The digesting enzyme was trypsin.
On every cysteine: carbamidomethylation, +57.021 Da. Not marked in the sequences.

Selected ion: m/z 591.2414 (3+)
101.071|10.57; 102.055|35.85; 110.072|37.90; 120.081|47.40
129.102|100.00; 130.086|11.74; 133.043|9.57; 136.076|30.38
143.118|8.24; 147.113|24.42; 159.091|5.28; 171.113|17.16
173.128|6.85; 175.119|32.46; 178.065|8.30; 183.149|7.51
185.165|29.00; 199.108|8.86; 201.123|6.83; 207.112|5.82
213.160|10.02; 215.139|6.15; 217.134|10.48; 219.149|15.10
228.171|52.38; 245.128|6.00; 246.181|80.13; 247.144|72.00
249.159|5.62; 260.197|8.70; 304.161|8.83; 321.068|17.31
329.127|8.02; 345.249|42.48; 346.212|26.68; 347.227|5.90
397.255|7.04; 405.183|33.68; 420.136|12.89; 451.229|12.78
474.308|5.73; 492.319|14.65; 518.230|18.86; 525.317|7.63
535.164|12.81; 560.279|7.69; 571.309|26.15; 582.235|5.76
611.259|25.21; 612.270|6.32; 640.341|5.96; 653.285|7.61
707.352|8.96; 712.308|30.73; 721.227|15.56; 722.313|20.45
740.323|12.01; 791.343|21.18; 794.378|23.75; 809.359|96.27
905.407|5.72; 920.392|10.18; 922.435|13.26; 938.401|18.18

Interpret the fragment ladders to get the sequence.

The neutral mass of the precursor (m/z 591.2414, 3+) is 1770.702 Da.

y ions, from the C-terminus, starting at water plus a proton (19.018):
y1 175.119: +156.101 = R
y2 304.161: +129.042 = E
y3 451.229: +147.068 = F
y4 611.259: +160.030 = C(+57.02)
y5 712.308: +101.049 = T
y6 809.359: +97.051 = P
y7 938.401: +129.042 = E
Last y -> MH+ (whole peptide): 833.31 = a gap that this step does not resolve

b ladder from the N-terminus, baseline proton = 1.007:
b2 321.068: +320.061 = possibly C(+57.02) + C(+57.02)
b3 420.136: +99.068 = V
b4 535.164: +115.028 = D
b 721.227: +186.063 = a mass that would fit W, or A + D, or E + G

Across the two ladders, b 721.227 to the complement of y 938.401: 113.09 = L/I

Partial sequence: [320.061 Da]VD[186.063 Da]LEPTCFER. L stands for leucine or isoleucine, which have the same mass.

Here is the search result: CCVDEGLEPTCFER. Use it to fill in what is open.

320.061: C[Carbamidomethyl]C[Carbamidomethyl], 320.061 by calculation
186.063: EG, 186.064 by calculation
The peptide's calculated mass is 1770.701 Da.

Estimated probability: 99%
Fragment matches: y_1 at 175.12; y_2 at 304.16; y_3 at 451.23; y_4 at 611.26; y_5 at 712.31; y_6 at 809.36; y_6++ at 405.18; y_7 at 938.40; b_2 at 321.07; b_3 at 420.14; b_4 at 535.16; b_6 at 721.23; y_6-H2O at 791.34; y_7-H2O at 920.39; a_1 at 133.04; immonium E at 102.06; immonium F at 120.08